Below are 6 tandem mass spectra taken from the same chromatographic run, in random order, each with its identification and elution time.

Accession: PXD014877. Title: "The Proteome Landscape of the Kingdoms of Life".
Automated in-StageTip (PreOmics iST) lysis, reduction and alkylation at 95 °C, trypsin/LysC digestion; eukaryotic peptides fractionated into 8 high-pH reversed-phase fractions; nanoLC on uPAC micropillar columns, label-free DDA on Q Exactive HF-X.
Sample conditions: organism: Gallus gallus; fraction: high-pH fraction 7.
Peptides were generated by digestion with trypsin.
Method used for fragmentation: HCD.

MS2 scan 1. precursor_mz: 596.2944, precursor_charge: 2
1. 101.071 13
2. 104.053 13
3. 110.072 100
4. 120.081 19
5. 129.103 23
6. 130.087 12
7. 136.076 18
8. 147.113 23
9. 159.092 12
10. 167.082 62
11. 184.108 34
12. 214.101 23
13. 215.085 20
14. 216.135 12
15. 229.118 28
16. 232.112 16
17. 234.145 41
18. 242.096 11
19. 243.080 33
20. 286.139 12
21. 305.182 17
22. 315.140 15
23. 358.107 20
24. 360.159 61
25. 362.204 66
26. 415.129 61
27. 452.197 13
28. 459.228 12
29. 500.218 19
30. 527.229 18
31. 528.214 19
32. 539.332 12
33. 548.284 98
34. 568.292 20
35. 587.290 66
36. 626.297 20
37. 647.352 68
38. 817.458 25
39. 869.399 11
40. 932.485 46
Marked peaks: 147.113 = y1 | 234.145 = y2 | 305.182 = y3 | 362.204 = y4 | 548.284 = y5 | 647.352 = y6 | 817.458 = y8 | 932.485 = y9 | 129.103 = y1-H2O | 130.087 = y1-NH3 | 216.135 = y2-H2O | 242.096 = b2-H2O | 243.080 = b2-NH3 | 358.107 = b3-NH3 | 415.129 = b4-NH3 | 527.229 = b5-H2O | 528.214 = b5-NH3 | 626.297 = b6-H2O | 869.399 = b8-H2O | 101.071 = a1 | 232.112 = a2 | 587.290 = prec-H2O²⁺ | 286.139 = internal DGL | 104.053 = immonium M | 159.092 = immonium W
Hits:
1) QMDGLVWGASK (prob. 0.99)
RT: 123.2 min

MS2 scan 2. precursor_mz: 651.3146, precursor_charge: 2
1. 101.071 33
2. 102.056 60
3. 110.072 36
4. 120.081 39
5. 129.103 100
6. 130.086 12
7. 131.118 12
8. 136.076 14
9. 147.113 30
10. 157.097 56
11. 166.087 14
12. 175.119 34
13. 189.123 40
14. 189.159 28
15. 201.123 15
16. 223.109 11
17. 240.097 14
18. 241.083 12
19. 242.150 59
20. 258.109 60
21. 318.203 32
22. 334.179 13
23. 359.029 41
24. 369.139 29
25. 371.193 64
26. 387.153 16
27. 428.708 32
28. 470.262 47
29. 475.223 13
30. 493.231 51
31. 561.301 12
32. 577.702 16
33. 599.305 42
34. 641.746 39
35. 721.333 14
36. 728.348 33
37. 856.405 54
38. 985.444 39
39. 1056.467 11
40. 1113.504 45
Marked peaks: 189.123 = y2 | 242.150 = b2 | 371.193 = b3 | 470.262 = b4 | 599.305 = b5 | 728.348 = b6 | 856.405 = b7 | 985.444 = b8 | 1113.504 = b10 | 240.097 = internal EAG-H2O | 258.109 = internal EAG | 369.139 = internal EEQ-H2O | 387.153 = internal EEQ | 101.071 = immonium Q | 102.056 = immonium E
Hits:
1) IQEVEEQEAGVA (prob. 0.99)
RT: 67.3 min

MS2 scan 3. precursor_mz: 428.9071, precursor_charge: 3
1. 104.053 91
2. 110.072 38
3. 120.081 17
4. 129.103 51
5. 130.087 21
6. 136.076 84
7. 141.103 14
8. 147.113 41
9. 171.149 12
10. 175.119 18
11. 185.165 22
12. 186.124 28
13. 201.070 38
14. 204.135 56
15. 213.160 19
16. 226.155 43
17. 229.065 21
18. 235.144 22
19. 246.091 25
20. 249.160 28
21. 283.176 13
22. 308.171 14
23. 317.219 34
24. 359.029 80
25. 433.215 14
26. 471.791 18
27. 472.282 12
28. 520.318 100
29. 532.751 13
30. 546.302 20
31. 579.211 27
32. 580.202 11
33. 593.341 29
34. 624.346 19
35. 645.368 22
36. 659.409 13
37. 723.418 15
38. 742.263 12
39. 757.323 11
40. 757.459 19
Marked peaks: 147.113 = y1 | 204.135 = y2 | 317.219 = y3 | 757.459 = y7 | 471.791 = y8²⁺ | 520.318 = y9²⁺ | 246.091 = b2 | 129.103 = y1-H2O | 130.087 = y1-NH3 | 186.124 = y2-H2O | 229.065 = b2-NH3 | 624.346 = internal PK[Carbamidomethyl]VQN | 723.418 = internal PK[Carbamidomethyl]VQNV | 104.053 = immonium M
Hits:
1) MNPK[Carbamidomethyl]VQNVLGK (prob. 0.90)
RT: 66.0 min

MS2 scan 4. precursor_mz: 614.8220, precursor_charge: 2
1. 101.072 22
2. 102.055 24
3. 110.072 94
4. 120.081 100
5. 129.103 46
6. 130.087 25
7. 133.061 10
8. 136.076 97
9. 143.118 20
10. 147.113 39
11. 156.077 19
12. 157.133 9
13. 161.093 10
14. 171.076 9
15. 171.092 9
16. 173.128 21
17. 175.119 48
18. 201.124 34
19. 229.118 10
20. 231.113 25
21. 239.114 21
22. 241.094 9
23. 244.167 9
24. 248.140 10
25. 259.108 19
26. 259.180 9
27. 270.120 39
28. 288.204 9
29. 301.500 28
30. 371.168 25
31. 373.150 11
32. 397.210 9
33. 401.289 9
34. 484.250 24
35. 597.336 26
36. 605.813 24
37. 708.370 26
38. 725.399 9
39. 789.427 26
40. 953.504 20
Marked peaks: 133.061 = y1 | 270.120 = y2 | 371.168 = y3 | 484.250 = y4 | 597.336 = y5 | 725.399 = y6 | 953.504 = y8 | 708.370 = y6-NH3 | 259.108 = b2-NH3 | 373.150 = b3-H2O | 101.072 = a1 | 248.140 = a2 | 605.813 = prec-H2O²⁺ | 201.124 = internal DI-CO | 229.118 = internal DI | 239.114 = internal TH | 110.072 = immonium H | 120.081 = immonium F
Hits:
1) QFDIQLLTHN (prob. 0.99)
RT: 140.5 min

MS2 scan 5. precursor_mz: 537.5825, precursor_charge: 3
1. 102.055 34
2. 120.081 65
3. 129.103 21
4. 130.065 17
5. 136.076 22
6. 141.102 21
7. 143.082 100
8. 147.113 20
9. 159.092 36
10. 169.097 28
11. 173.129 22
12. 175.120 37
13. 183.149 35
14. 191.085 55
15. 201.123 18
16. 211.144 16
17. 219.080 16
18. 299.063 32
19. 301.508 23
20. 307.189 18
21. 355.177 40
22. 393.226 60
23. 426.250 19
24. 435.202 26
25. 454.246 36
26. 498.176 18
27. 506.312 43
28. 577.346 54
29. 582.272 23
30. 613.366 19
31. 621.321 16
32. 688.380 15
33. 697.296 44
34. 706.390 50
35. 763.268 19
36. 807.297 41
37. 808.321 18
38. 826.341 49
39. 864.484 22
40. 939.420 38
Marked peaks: 147.113 = y1 | 435.202 = y3 | 582.272 = y4 | 697.296 = y5 | 826.341 = y6 | 939.420 = y7 | 219.080 = b2 | 129.103 = y1-H2O | 808.321 = y6-H2O | 191.085 = a2 | 355.177 = internal PAW | 454.246 = internal PAWV | 102.055 = immonium E | 120.081 = immonium F | 159.092 = immonium W
Hits:
1) SMPAWVLEDFC[Carbamidomethyl]QK (prob. 0.99)
RT: 166.2 min

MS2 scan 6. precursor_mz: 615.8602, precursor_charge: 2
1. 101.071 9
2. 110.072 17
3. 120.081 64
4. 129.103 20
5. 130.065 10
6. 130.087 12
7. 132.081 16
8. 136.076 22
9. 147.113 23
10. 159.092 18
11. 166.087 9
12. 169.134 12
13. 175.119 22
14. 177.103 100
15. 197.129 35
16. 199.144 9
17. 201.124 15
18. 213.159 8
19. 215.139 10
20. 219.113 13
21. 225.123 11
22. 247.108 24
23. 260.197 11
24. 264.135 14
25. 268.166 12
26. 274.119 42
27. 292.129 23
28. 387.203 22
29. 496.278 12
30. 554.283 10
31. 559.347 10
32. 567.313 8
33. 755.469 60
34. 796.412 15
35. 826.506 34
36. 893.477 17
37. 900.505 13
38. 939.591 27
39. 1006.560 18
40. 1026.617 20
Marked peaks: 147.113 = y1 | 260.197 = y2 | 559.347 = y5 | 755.469 = y7 | 826.506 = y8 | 939.591 = y9 | 1026.617 = y10 | 292.129 = b2 | 129.103 = y1-H2O | 130.087 = y1-NH3 | 274.119 = b2-H2O | 387.203 = b3-H2O | 177.103 = a1 | 264.135 = a2 | 169.134 = internal PV-CO | 197.129 = internal PV | 201.124 = internal SL | 268.166 = internal APV | 496.278 = internal PVAVE | 120.081 = immonium F
Hits:
1) [Carbamidomethyl]-FSLAPVAVELK (prob. 0.85)
RT: 160.4 min